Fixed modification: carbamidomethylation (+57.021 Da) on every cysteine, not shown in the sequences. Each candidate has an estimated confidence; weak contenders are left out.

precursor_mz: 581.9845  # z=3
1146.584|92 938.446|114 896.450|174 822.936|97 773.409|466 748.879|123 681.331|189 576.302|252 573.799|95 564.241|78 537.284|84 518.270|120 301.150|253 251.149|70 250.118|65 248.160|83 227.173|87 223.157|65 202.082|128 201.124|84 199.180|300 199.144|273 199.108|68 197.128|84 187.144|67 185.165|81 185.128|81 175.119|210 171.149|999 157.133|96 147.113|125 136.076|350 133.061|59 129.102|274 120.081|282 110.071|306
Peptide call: VVSNVVHLGDTPHLEK, 90%
Mods: none
Precursor mass error: +0.1 ppm
Share of listed intensity explained: 59%
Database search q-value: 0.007
Residues the ladder does not order: S3-V6, H7-L8, G9-E15
Explained peaks:
171.149,a_2+
773.409,y_14++
110.071,Imm-H
129.102,y_1-H2O+
199.144,b_2+
301.150,VSN internal
576.302,prec-NH3+++
896.450,y_8+
202.082,SN internal
147.113,y_1+
822.936,y_15++
573.799,y_10++
1146.584,y_10+
251.149,HL internal
199.108,TP internal
223.157,HL-CO internal

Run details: Peptides were generated by digestion with trypsin. The mass spectrometer used was Q Exactive HF, with HCD as the fragmentation method.